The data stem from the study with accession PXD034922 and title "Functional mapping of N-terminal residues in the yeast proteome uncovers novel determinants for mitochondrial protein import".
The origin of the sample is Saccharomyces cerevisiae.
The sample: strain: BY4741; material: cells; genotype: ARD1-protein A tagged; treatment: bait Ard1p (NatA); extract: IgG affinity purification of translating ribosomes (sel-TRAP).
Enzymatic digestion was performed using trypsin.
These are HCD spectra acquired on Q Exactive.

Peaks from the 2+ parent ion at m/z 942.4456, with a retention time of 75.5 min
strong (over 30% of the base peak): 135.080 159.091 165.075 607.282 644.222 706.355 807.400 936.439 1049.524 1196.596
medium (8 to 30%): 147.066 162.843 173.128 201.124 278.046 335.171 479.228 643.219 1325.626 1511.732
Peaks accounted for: 607.282 = y7+; 1196.596 = y12+; 936.439 = y10+; 1049.524 = y11+; 807.400 = y9+; 159.091 = W immonium; 706.355 = y8+; 1325.626 = y13+; 201.124 = b2+; 173.128 = a2+; 1511.732 = y14+; 479.228 = y5+; 335.171 = y3+
Possible sequences:
  SLGDWEFLETVGAGSMGK, 99%
Chemical formula: C83H126N20O28S; Error: -0.2 ppm; Backbone bonds with an ion: 11 of 17; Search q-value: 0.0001; Protein: Serine/threonine-protein kinase KIN2 (KIN2, P13186); Observed mass: 1882.877 Da; Stretches of unproven order: S1-L2, G3-D4, G12-A13, G14-S15, M16-K18